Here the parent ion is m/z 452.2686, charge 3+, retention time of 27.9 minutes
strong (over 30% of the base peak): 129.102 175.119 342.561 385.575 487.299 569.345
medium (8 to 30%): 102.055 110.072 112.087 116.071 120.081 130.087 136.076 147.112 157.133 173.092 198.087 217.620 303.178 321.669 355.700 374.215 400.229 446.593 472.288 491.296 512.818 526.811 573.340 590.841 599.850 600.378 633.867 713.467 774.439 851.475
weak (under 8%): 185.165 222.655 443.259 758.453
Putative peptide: AEERRLLLAQR - firm, 99%
Modifications: none | Formula: C57H103N21O17 | Theoretical neutral mass: 1353.7841 Da | Share of listed intensity explained: 59% | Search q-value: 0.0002 | Neutral mass: 1353.784 Da
Annotation:
175.12	y1+ +R
303.18	y2+ +Q
374.22	y3+ +A
487.30	y4+ +L
600.38	y5+ +L
713.47	y6+ +L
342.56	y8+++ +RR
385.58	y9+++ +E
321.67	b5++
491.30	b8++ +LLL
526.81	b9++ +A
590.84	b10++ +Q
569.35	y9-NH3++
633.87	y10-NH3++
851.48	b7-NH3+
173.09	a2+
446.59	parent-NH3+++
102.06	imm E
112.09	imm R-NH3

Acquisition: The analysed material came from Mus musculus. Sample details: strain: NRAS-mutated mouse melanoma cells; material: cultured melanoma cells; medium: HAM F-12 with 10% fetal bovine serum; extract: anti-ARAF immunoprecipitation, on-bead tryptic digest. For digestion, trypsin was used. Run on Q Exactive HF-X, fragmented with HCD.